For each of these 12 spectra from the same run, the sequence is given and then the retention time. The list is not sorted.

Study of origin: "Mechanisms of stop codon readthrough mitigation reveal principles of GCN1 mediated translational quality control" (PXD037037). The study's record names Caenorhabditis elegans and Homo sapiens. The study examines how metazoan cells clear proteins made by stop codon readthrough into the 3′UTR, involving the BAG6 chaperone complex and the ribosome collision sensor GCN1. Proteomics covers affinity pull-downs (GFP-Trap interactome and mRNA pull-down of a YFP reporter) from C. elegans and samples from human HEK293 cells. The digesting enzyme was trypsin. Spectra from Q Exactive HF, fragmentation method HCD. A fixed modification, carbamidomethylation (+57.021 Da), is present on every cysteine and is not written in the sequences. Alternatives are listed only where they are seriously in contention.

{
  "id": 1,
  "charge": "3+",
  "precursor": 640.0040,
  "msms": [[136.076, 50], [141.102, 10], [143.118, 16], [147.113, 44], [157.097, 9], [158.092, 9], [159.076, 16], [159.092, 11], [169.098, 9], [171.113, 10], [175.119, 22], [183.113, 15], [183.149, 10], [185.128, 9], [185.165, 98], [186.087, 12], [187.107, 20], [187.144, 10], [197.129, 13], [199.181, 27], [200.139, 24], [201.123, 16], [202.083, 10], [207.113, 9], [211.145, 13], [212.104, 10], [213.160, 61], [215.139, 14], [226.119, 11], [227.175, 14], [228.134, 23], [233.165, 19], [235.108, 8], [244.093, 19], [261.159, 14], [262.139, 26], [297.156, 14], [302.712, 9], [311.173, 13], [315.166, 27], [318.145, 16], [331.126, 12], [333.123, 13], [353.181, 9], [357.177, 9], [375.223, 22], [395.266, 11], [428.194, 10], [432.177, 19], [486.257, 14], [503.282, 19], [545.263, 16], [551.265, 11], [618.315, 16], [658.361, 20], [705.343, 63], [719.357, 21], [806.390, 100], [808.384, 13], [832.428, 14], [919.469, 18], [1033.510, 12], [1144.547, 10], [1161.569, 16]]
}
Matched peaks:
147.11 → y1 +K
262.14 → y2 +D
375.22 → y3 +L
503.28 → y4 +Q
618.32 → y5 +D
705.34 → y6 +S
353.18 → y6++
806.39 → y7 +T
919.47 → y8 +I
1033.51 → y9 +N
1161.57 → y11 +GA
213.16 → b2 +VI
658.36 → b6
486.26 → y4-NH3
1144.55 → y11-NH3
185.17 → a2
157.10 → VG internal
158.09 → AN-CO internal
186.09 → AN internal
187.14 → IT-CO internal
197.13 → IT-H2O internal
199.18 → IL-CO internal
200.14 → LN-CO internal
202.08 → NS internal
215.14 → IT internal
227.18 → IL internal
228.13 → LN internal
244.09 → DQ internal
297.16 → LNS-H2O internal
315.17 → LNS internal
331.13 → SDQ internal
333.12 → NSM internal
357.18 → DQL internal
Candidates:
- VILNSMVGANITSDQLDK - 99%
Recorded at 125.9 min

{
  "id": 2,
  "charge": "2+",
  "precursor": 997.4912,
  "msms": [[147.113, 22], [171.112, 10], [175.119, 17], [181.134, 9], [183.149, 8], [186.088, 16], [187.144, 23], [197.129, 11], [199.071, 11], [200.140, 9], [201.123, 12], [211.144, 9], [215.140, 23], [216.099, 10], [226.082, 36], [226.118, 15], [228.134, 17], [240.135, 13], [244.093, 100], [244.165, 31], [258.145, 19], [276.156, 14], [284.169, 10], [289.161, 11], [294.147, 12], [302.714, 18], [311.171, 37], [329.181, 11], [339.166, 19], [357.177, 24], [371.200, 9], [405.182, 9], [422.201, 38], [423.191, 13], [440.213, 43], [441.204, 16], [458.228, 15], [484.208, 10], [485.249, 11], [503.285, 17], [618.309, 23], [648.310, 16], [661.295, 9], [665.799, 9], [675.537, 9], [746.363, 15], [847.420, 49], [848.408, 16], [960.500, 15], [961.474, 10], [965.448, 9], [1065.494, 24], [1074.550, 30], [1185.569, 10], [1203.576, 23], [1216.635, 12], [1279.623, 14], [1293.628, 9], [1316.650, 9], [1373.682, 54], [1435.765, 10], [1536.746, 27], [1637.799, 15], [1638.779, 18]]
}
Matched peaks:
147.11 → y1 +K
276.16 → y2 +E
503.29 → y4 +QV
618.31 → y5 +D
746.36 → y6 +Q
847.42 → y7 +T
960.50 → y8 +I
1074.55 → y9 +N
1203.58 → y10 +E
1316.65 → y11 +L
1373.68 → y12 +G
1536.75 → y13 +Y
1637.80 → y14 +T
244.09 → b2 +EN
357.18 → b3 +I
458.23 → b4 +T
258.15 → y2-H2O
1185.57 → y10-H2O
226.08 → b2-H2O
339.17 → b3-H2O
440.21 → b4-H2O
441.20 → b4-NH3
661.30 → b6-NH3
216.10 → a2
329.18 → a3
171.11 → GL internal
187.14 → IT-CO internal
197.13 → IT-H2O internal
200.14 → NI-CO internal
215.14 → IT internal
228.13 → NI internal
Candidates:
- ENITYGLENITQDQVEK - 99%
Recorded at 116.5 min

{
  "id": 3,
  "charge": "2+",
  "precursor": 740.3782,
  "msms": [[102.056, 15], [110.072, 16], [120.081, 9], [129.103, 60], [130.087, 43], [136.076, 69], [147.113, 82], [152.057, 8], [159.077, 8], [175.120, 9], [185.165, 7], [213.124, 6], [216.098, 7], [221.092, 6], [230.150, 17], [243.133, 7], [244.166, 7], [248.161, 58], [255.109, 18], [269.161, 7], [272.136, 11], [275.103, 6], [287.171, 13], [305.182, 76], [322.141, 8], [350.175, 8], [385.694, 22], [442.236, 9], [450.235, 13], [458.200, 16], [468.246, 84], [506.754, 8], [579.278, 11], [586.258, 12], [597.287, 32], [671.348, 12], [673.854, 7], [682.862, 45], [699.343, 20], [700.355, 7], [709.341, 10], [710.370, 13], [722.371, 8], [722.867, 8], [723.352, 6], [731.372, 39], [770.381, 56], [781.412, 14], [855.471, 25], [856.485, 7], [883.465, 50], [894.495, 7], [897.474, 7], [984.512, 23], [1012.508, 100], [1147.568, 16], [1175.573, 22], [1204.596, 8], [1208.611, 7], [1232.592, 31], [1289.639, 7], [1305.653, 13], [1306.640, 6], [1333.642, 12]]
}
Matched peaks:
147.11 → y1 +K
248.16 → y2 +T
305.18 → y3 +G
468.25 → y4 +Y
597.29 → y5 +E
710.37 → y6 +I
781.41 → y7 +A
894.50 → y8 +L
1208.61 → y11 +GEQ
682.86 → y12++ +R
272.14 → b2 +DR
458.20 → b4 +GE
586.26 → b5 +Q
699.34 → b6 +L
350.18 → b6++
770.38 → b7 +A
385.69 → b7++
883.47 → b8 +I
442.24 → b8++
1012.51 → b9 +E
506.75 → b9++
1175.57 → b10 +Y
1232.59 → b11 +G
1333.64 → b12 +T
129.10 → y1-H2O
130.09 → y1-NH3
230.15 → y2-H2O
287.17 → y3-H2O
450.24 → y4-H2O
579.28 → y5-H2O
673.85 → y12-H2O++
255.11 → b2-NH3
671.35 → a6
855.47 → a8
984.51 → a9
1147.57 → a10
1204.60 → a11
1305.65 → a12
731.37 → precursor-H2O++
159.08 → GT internal
221.09 → YG internal
243.13 → IE internal
322.14 → YGT internal
102.06 → imm(E)
136.08 → imm(Y)
Candidates:
- DRGEQLAIEYGTK - 99%
Recorded at 64.8 min

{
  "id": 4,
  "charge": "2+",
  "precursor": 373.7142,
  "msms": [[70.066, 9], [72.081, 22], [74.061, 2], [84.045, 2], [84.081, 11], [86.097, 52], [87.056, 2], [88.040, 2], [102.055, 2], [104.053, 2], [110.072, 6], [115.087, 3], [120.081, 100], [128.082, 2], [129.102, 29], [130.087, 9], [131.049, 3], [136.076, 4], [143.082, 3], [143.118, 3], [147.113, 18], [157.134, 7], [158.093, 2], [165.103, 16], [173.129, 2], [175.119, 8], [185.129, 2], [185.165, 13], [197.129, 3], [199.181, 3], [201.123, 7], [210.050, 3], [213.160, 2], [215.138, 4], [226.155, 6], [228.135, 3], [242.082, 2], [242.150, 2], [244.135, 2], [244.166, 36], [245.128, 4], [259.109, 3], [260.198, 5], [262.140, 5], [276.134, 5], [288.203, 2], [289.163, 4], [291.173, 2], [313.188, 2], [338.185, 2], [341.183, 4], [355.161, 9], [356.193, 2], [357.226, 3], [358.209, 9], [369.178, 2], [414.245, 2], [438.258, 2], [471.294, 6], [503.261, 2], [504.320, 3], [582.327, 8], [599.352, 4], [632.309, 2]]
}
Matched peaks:
147.11 → y1 +K
244.17 → y2 +P
358.21 → y4 +GG
471.29 → y5 +L
276.13 → b3 +GAF
503.26 → b6 +LGG
129.10 → y1-H2O
130.09 → y1-NH3
226.16 → y2-H2O
341.18 → y4-NH3
228.14 → LGG internal
70.07 → imm(P)
84.08 → imm(K-NH3)
86.10 → imm(L/I)
120.08 → imm(F)
Candidates:
- GAFLGGPK - 85%
Recorded at 43.0 min

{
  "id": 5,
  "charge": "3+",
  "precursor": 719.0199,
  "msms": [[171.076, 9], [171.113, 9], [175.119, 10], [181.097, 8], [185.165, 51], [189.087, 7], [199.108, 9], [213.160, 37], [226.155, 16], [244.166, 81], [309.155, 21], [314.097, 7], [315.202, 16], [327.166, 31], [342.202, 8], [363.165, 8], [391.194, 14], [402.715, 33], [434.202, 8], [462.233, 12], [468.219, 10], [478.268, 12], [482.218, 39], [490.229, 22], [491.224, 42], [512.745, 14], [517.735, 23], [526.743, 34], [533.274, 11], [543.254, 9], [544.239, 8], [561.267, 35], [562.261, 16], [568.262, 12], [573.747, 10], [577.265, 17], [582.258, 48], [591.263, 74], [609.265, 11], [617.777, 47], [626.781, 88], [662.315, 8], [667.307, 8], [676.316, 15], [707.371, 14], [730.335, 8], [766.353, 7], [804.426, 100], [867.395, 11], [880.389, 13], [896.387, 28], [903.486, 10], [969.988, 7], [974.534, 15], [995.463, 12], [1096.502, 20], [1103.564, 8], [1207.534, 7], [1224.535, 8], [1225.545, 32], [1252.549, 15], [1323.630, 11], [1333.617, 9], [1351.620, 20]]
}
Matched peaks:
244.17 → y2 +PK
315.20 → y3 +A
478.27 → y4 +Y
707.37 → y6 +TQ
804.43 → y7 +P
402.72 → y7++
903.49 → y8 +V
974.53 → y9 +A
1103.56 → y10 +E
969.99 → y17++
730.34 → b6
867.40 → b7 +H
434.20 → b7++
491.22 → b8++ +N
526.74 → b9++ +A
591.26 → b10++ +E
1252.55 → b11 +A
626.78 → b11++
1351.62 → b12 +V
676.32 → b12++
226.16 → y2-H2O
314.10 → b3-H2O
482.22 → b8-H2O++
517.74 → b9-H2O++
582.26 → b10-H2O++
617.78 → b11-H2O++
1333.62 → b12-H2O
667.31 → b12-H2O++
766.35 → b14-H2O++
189.09 → a2
1323.63 → a12
171.11 → AV internal
181.10 → PT-H2O internal
199.11 → PT internal
309.16 → PTQ-H2O internal
327.17 → PTQ internal
363.17 → QYA internal
490.23 → PTQY internal
561.27 → PTQYA internal
Candidates:
- ESDELRHNAEAVPTQYAPK - 99%
Recorded at 63.8 min

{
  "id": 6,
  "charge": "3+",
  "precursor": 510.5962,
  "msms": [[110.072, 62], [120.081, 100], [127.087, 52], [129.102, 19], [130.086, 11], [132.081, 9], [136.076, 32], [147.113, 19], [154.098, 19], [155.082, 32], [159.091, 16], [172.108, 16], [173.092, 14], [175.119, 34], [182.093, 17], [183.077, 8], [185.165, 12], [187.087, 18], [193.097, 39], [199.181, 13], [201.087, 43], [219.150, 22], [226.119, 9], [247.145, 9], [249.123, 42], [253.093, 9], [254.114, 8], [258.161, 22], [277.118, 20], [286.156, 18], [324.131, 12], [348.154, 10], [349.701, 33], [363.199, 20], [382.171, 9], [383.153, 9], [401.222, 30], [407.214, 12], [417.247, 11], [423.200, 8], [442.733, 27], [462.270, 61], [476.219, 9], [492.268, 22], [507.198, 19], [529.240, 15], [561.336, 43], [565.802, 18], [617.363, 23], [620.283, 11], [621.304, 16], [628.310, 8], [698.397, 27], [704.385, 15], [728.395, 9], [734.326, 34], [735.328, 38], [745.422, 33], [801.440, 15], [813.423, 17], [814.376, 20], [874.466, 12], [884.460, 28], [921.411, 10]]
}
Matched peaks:
175.12 → y1 +R
363.20 → y3 +TS
462.27 → y4 +V
561.34 → y5 +V
698.40 → y6 +H
349.70 → y6++
813.42 → y7 +D
407.21 → y7++
884.46 → y8 +A
442.73 → y8++
492.27 → y9++ +V
565.80 → y10++ +F
182.09 → b2-H2O
183.08 → b2-NH3
254.11 → b3-NH3
382.17 → b4-H2O
383.15 → b4-NH3
529.24 → b5-H2O
628.31 → b6-H2O
814.38 → b8-H2O
476.22 → b9-H2O++
172.11 → a2
173.09 → AE-CO internal
201.09 → AE internal
219.15 → FV-CO internal
247.15 → FV internal
249.12 → EF-CO internal
253.09 → DH internal
277.12 → EF internal
324.13 → ADH internal
348.15 → AEF internal
423.20 → VADH internal
110.07 → imm(H)
120.08 → imm(F)
Candidates:
- QAAEFVADHVVTSR - 99%
Recorded at 70.5 min

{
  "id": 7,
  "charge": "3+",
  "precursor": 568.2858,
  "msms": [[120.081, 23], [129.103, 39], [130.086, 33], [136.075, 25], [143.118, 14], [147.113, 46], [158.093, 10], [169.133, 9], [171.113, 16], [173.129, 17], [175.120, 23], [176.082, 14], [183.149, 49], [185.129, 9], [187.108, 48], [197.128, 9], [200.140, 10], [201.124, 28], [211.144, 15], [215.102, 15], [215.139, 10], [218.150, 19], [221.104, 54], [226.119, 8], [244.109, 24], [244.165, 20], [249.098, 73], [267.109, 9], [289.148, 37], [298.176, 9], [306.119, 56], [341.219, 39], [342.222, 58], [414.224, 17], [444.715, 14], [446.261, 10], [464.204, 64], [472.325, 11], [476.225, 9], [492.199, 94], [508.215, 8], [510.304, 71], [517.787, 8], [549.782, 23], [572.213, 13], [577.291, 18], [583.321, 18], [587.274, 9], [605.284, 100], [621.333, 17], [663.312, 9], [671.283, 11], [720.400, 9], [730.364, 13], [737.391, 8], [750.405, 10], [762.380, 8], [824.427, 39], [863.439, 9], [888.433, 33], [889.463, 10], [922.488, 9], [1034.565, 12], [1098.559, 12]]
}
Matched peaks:
147.11 → y1 +K
218.15 → y2 +A
446.26 → y4 +EV
583.32 → y5 +H
444.72 → y8++ +SAM(+15.99)
1098.56 → y10 +PI
549.78 → y10++
249.10 → b2 +(-17.03)-QH
306.12 → b3 +G
492.20 → b4 +W
605.28 → b5 +L
129.10 → y1-H2O
130.09 → y1-NH3
200.14 → y2-H2O
201.12 → y2-NH3
737.39 → y7-CH4SO
824.43 → y8-CH4SO
1034.57 → y10-CH4SO
517.79 → y10-CH4SO++
587.27 → b5-H2O
221.10 → a2
464.20 → a4
577.29 → a5
143.12 → VA-CO internal
171.11 → VA internal
183.15 → LP-CO internal
211.14 → LP internal
244.11 → GW internal
267.11 → HE internal
298.18 → PIS internal
510.30 → WLPI internal
Candidates:
- (-17.03)-QHGWLPISAM(+15.99)HEVAK - 99%
Recorded at 94.2 min

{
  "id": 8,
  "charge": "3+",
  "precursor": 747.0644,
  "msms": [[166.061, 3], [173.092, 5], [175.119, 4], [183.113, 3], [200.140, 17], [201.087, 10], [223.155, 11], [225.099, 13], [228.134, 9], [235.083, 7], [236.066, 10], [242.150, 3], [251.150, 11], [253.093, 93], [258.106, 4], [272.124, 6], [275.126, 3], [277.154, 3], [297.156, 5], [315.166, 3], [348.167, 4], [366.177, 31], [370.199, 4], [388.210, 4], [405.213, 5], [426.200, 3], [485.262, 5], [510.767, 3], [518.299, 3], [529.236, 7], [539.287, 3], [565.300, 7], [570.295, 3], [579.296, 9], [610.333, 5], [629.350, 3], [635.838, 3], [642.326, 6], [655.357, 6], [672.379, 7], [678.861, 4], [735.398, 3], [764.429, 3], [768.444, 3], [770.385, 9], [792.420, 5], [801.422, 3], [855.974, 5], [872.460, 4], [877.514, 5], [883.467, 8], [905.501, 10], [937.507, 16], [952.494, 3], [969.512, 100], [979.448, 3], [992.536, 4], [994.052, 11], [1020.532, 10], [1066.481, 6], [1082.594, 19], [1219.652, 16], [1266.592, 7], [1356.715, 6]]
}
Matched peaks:
175.12 → y1 +R
672.38 → y5
801.42 → y6 +E
872.46 → y7 +A
969.51 → y8 +P
485.26 → y8++
1082.59 → y9 +L
1219.65 → y10 +H
610.33 → y10++
1356.72 → y11 +H
678.86 → y11++
735.40 → y12++ +L
855.97 → y14++ +LQ
937.51 → y15++ +Y
994.05 → y16++ +I
253.09 → b2 +DH
366.18 → b3 +I
529.24 → b4 +Y
642.33 → b5 +L
770.39 → b6 +Q
883.47 → b7 +L
1020.53 → b8 +H
510.77 → b8++
579.30 → b9++ +H
635.84 → b10++ +L
655.36 → y5-NH3
952.49 → y8-NH3
235.08 → b2-H2O
348.17 → b3-H2O
570.30 → b9-H2O++
225.10 → a2
992.54 → a8
173.09 → AE-CO internal
201.09 → AE internal
223.16 → HI-CO internal
242.15 → LQ internal
251.15 → HI internal
258.11 → EQ internal
275.13 → HH internal
277.15 → IY internal
388.21 → LHH internal
405.21 → YLQ internal
426.20 → PAEQ internal
518.30 → IYLQ internal
539.29 → PAEQL internal
Candidates:
- DHIYLQLHHLPAEQLQQR - 99%
Recorded at 91.8 min

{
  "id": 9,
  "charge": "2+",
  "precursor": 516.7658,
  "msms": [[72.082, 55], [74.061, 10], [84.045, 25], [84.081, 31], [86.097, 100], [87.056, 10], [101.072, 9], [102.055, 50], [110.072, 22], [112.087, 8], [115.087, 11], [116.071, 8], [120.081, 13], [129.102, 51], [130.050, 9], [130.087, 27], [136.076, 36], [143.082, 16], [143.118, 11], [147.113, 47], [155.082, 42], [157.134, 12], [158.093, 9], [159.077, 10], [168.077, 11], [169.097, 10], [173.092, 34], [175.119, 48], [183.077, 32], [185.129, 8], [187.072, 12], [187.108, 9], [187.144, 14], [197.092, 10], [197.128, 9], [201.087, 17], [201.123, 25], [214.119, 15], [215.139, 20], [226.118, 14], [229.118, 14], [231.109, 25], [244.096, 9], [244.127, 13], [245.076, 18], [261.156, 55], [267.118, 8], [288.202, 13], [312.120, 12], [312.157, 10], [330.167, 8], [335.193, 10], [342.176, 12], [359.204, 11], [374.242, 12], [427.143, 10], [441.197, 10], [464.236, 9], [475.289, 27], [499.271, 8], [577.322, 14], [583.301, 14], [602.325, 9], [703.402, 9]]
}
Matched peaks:
147.11 → y1 +K
261.16 → y2 +N
374.24 → y3 +I
475.29 → y4 +T
703.40 → y6 +DI
201.09 → b2 +EA
129.10 → y1-H2O
130.09 → y1-NH3
244.13 → y2-NH3
183.08 → b2-H2O
312.12 → b3-H2O
427.14 → b4-H2O
102.06 → a1
173.09 → a2
312.16 → DIT-H2O internal
330.17 → DIT internal
74.06 → imm(T)
84.05 → imm(E-H2O)
84.08 → imm(K-NH3)
86.10 → imm(L/I)
87.06 → imm(N)
Candidates:
- EAEDITINK - 99%
Recorded at 41.9 min

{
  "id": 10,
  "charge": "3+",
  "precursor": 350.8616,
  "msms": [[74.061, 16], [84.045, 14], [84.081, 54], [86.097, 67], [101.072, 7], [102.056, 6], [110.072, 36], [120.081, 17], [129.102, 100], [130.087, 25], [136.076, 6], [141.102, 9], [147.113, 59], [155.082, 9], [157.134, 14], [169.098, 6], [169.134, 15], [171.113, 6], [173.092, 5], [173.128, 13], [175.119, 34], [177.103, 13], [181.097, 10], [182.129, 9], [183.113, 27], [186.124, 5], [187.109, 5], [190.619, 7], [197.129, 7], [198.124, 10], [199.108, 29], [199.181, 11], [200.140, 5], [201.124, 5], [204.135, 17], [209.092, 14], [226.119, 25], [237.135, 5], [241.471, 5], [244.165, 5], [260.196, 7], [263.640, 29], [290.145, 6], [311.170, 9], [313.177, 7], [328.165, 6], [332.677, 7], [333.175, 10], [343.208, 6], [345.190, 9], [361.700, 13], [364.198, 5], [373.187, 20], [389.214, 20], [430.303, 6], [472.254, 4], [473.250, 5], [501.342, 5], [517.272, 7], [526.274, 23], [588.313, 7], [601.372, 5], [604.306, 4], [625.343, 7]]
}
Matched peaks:
175.12 → y1 +R
290.15 → y2 +D
389.21 → y3 +V
526.27 → y4 +H
263.64 → y4++
625.34 → y5 +V
313.18 → y5++
361.70 → y6++ +P
241.47 → y6+++
311.17 → b3-H2O
101.07 → a1
200.14 → a2
345.19 → precursor-NH3+++
74.06 → imm(T)
84.05 → imm(Q-NH3)
110.07 → imm(H)
Candidates:
- QVTPVHVDR - 99%
Recorded at 29.3 min

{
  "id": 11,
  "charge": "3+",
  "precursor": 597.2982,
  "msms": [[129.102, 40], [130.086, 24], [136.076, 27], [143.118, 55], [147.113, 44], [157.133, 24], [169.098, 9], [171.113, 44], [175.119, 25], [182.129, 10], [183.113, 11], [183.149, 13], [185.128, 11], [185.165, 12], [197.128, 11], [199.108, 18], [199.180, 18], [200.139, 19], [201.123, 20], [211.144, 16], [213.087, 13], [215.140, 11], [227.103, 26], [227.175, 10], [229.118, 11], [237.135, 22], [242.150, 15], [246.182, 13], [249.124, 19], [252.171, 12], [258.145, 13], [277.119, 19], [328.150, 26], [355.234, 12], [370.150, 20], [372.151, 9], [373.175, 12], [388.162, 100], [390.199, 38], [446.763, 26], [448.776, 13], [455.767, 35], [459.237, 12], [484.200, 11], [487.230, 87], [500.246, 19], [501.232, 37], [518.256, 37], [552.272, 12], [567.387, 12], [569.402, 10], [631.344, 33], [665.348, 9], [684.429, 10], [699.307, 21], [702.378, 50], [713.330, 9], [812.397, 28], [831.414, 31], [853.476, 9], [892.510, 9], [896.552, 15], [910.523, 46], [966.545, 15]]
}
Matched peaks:
147.11 → y1 +K
390.20 → y3 +NE
518.26 → y4 +Q
631.34 → y5 +I
702.38 → y6 +A
831.41 → y7 +E
388.16 → b3 +SYH
487.23 → b4 +V
699.31 → b6 +PD
812.40 → b7 +I
129.10 → y1-H2O
130.09 → y1-NH3
258.15 → y2-H2O
373.18 → y3-NH3
500.25 → y4-H2O
501.23 → y4-NH3
370.15 → b3-H2O
459.24 → a4
157.13 → AI-CO internal
185.13 → AI internal
197.13 → VP internal
201.12 → DI-CO internal
213.09 → PD internal
229.12 → DI internal
237.14 → HV internal
242.15 → IQ internal
249.12 → FE-CO internal
277.12 → FE internal
372.15 → QNE internal
136.08 → imm(Y)
Candidates:
- SYHVPDIFEAIQNEK - 99%
Recorded at 139.0 min

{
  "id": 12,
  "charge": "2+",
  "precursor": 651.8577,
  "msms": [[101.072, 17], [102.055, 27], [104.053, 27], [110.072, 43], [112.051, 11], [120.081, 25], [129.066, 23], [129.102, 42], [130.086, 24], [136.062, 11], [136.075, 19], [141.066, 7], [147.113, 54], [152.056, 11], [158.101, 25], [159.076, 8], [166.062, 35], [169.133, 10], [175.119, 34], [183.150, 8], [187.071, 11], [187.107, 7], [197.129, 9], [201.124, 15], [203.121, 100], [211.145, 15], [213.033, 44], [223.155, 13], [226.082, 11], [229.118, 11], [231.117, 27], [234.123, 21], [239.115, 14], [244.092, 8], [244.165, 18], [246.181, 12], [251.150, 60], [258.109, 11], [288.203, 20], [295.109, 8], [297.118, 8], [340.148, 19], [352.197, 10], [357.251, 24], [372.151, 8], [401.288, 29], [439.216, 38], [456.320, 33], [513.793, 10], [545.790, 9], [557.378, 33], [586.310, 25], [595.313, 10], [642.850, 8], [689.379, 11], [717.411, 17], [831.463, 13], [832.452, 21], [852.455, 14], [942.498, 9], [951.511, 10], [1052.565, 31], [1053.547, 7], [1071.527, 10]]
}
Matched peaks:
147.11 → y1 +K
357.25 → y3 +PL
689.38 → y7
852.46 → y8 +Y
951.51 → y9 +V
1052.57 → y10 +T
595.31 → y11++ +H
251.15 → b2 +IH
352.20 → b3 +T
129.10 → y1-H2O
130.09 → y1-NH3
586.31 → y11-H2O++
223.16 → a2
642.85 → precursor-H2O++
110.07 → imm(H)
136.08 → imm(Y)
Candidates:
- IHTVYSTGSPLK - 99%
Recorded at 53.1 min